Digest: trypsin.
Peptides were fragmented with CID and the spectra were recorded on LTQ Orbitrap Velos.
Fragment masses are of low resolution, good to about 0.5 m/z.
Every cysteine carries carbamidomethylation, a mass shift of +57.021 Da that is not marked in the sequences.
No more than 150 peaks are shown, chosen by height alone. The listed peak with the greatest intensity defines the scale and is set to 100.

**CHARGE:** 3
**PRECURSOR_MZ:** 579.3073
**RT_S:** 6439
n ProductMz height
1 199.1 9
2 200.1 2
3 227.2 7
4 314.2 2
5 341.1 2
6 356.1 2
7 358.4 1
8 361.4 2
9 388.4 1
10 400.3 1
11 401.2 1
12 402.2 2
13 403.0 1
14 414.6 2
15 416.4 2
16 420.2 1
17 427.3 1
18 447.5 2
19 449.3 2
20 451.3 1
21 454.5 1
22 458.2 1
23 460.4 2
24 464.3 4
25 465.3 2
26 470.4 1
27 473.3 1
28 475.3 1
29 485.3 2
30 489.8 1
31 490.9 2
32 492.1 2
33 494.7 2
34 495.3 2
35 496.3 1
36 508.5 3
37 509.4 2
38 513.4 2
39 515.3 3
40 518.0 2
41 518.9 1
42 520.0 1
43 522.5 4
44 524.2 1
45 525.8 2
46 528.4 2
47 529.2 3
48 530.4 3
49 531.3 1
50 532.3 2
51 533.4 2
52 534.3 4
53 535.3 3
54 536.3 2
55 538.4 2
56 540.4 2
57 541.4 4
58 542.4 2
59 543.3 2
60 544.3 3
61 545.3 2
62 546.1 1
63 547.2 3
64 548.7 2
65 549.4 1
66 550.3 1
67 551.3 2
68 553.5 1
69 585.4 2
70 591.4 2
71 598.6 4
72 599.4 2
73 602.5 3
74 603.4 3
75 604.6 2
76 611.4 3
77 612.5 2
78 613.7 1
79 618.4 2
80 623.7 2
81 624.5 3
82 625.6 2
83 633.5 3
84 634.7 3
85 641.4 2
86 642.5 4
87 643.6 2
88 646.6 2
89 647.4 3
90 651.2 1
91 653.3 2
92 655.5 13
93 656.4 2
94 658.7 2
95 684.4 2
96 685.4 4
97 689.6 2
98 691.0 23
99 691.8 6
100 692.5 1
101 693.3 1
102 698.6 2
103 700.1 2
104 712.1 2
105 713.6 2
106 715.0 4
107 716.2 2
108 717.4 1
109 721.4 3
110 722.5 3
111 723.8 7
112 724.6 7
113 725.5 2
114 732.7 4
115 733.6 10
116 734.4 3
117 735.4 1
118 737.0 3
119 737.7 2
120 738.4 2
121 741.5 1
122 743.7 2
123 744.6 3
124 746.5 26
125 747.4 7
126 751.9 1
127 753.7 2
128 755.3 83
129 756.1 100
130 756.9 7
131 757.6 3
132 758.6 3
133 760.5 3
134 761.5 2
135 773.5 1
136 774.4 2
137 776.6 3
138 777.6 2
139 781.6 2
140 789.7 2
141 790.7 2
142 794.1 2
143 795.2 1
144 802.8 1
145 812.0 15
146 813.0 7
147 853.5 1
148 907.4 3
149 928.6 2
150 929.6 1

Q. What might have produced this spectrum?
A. LLEALDEM[+15.9949]LTHDIAK[+8.0142] (0.98)

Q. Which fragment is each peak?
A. {"199.1": "a2", "227.2": "b2", "540.4": "b5", "655.5": "y11^2+ or b6", "691.0": "y12^2+", "746.5": "y13-18^2+", "755.3": "y13^2+", "756.1": "b13^2+", "812.0": "y14^2+"}